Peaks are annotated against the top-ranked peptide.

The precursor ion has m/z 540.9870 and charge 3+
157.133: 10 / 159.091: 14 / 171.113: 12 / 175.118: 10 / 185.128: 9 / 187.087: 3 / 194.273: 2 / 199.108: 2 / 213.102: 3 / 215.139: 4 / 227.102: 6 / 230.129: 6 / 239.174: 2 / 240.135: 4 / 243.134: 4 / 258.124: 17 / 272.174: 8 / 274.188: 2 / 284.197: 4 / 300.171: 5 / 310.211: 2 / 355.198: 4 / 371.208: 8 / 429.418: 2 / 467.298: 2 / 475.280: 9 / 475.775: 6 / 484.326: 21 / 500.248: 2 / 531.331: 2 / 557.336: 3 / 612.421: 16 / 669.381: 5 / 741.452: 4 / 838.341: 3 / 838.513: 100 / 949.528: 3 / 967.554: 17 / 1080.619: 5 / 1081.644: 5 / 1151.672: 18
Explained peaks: 157.133 = int AL-CO, 159.091 = imm. W, 171.113 = b2, 175.118 = y1, 185.128 = int AL, 199.108 = int EP-CO, 215.139 = int LE-CO, 227.102 = int EP, 230.129 = int WA-CO, 243.134 = int LE, 258.124 = int WA, 272.174 = int LW-CO, 274.188 = y2, 284.197 = b3, 300.171 = int LW, 310.211 = int PLV, 355.198 = int PEK, 371.208 = int LWA, 467.298 = y4-NH3, 475.280 = y8-H2O++, 475.775 = y8-NH3++, 484.326 = y4, 500.248 = int WALE, 612.421 = y5, 669.381 = y11++, 741.452 = y6, 838.513 = y7, 967.554 = y8, 1151.672 = y10
First choice: GLLWALEPEKPLVR (confident, 99%)
Mods: none | Mass error: -0.5 ppm | Intensity explained: 90% | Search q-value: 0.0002 | Cleavage: one end was not made by the enzyme

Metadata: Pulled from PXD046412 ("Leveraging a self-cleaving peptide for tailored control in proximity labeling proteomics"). Species sampled: Homo sapiens. Digest: trypsin. Acquisition was done on Q Exactive HF. Peaks come from MaxQuant's processed lists, in which most multiply charged fragments are given as 1+.